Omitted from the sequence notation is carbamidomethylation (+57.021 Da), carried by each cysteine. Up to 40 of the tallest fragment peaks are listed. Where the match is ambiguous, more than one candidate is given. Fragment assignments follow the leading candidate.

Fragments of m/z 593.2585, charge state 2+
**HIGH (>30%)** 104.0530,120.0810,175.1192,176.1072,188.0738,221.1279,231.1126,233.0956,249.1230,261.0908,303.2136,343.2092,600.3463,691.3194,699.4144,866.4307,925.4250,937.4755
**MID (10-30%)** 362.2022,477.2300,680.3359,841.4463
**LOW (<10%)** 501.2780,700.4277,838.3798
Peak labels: 104.0530 = imm(M); 120.0810 = imm(F); 233.0956 = a2; 261.0908 = b2; 362.2022 = y4; 477.2300 = y5; 691.3194 = y7; 838.3798 = y8; 925.4250 = y9
Best hit: MESFDVDTGGK
Probability correct: 99%
Formula: C49H76N12O20S | Monoisotopic mass: 1184.5020 Da | Matched intensity: 44% | Backbone bonds with an ion: 5 of 10 | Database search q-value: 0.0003 | Neutral mass: 1184.502 Da | Residues whose order the peaks leave open: M1-E2, D5-V6, T8-K11

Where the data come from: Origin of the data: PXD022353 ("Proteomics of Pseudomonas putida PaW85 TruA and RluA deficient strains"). The sample is from Pseudomonas putida KT2440. Conditions of this sample: strain: PaW85 (KT2440 isogenic); material: whole cells; genotype: truA deletion; medium: M9 glucose + casamino acids; time: mid-log phase. Enzyme used for proteolysis: trypsin. Instrument: LTQ Orbitrap XL.